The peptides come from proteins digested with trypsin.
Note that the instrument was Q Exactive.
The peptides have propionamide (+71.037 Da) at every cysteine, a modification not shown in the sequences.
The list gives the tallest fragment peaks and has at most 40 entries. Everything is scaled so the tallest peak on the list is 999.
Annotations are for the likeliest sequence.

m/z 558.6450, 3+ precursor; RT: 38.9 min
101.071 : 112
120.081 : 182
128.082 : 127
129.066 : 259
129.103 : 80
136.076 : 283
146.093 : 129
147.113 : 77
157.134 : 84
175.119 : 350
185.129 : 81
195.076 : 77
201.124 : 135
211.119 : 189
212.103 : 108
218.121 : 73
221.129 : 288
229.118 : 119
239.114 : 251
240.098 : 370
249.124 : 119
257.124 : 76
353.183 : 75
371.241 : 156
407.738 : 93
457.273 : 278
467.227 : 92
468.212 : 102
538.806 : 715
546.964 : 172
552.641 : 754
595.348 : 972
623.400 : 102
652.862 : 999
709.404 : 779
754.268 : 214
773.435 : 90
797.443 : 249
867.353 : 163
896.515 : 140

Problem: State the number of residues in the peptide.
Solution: The peptide is 13 residues long.

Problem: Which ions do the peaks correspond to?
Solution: 101.071 [a1+]; 136.076 [Y immonium]; 175.119 [y1+]; 201.124 [int(LD-CO)]; 229.118 [int(LD)]; 239.114 [b2-H2O+]; 240.098 [b2-NH3+]; 257.124 [b2+]; 353.183 [b3-NH3+]; 371.241 [y3+]; 407.738 [y6++]; 457.273 [y7++]; 467.227 [b4-H2O+]; 468.212 [b4-NH3+]; 538.806 [y8++]; 552.641 [precursor-H2O+++]; 595.348 [y9++]; 623.400 [y5-NH3+]; 652.862 [y10++]; 709.404 [y11++]; 773.435 [y12++]; 797.443 [y6-NH3+]; 896.515 [y7-NH3+]

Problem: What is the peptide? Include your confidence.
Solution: QQLDLYVCLRPVR
Match probability: 99%
Runners-up: none found

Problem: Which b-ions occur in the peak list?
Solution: b2.

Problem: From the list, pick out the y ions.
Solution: y1, y3, y6, y7, y8, y9, y10, y11 and y12.